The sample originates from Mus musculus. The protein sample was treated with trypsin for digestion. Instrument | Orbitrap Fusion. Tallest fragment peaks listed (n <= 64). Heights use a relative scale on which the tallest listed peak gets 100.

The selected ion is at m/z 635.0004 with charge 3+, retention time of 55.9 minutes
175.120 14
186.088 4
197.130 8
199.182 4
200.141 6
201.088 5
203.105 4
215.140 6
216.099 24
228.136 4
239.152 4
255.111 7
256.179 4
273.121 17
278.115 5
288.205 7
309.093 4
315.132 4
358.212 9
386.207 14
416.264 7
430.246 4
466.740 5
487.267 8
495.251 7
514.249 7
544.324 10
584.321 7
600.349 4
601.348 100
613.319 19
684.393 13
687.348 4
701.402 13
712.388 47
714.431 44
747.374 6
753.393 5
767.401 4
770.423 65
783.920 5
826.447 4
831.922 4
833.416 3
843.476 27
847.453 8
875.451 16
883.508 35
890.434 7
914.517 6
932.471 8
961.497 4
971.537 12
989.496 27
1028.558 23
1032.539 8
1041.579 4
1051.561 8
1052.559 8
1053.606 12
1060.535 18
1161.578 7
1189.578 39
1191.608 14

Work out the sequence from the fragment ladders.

The precursor is at m/z 635.0004, its charge is 3+, and its neutral mass is 1901.979 Da.

y series, reading in from the C-terminus, initial value water plus a proton (19.018):
y1 175.120: +156.102 = R
y2 288.205: +113.085 = L/I
y3 416.264: +128.059 = Q
y4 544.324: +128.060 = Q
y5 601.348: +57.024 = G
y6 714.431: +113.083 = L/I
y7 843.476: +129.045 = E
y8 914.517: +71.041 = A
y9 971.537: +57.020 = G
y10 1028.558: +57.021 = G
Subtracting the last y ion from MH+: 874.43 = residues not identified by this step

Reading the b ions from the N-terminus, with a proton (1.007) as the start:
b2 256.179: +255.172 = a mass that would fit R + V
b4 514.249: +258.070 = a mass that would fit C(+58.01) + P, or E + E
b5 613.319: +99.070 = V
b6 712.388: +99.069 = V
b7 875.451: +163.063 = Y
b8 932.471: +57.020 = G
b9 989.496: +57.025 = G
b10 1060.535: +71.039 = A
b11 1189.578: +129.043 = E

Putting the steps together: [255.172 Da][258.070 Da]VVYGGAELGQQLR. This is not a full sequence. Mass does not tell L from I, so L stands for either.

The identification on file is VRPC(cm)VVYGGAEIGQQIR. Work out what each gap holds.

VR accounts for the 255.172 gap (calc. 255.170).
PC(cm) accounts for the 258.070 gap (calc. 258.067).
Its calculated mass is 1901.978 Da, and the precursor gives 1901.979.

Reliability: confident, 99%
Marked peaks:
y1	175.120
internal-GQ	186.088
internal-AE	201.088
b2-NH3	239.152
b2	256.179
internal-YGG	278.115
y2	288.205
internal-GGAE	315.132
y3	416.264
b8++	466.740
b9++	495.251
b4	514.249
y4	544.324
y5-NH3	584.321
y5	601.348
b5	613.319
a6	684.393
b6	712.388
y6	714.431
y7-NH3	826.447
y7	843.476
a7	847.453
b7	875.451
y8	914.517
b8	932.471
a9	961.497
y9	971.537
b9	989.496
y10	1028.558
a10	1032.539
b10	1060.535
a11	1161.578
b11	1189.578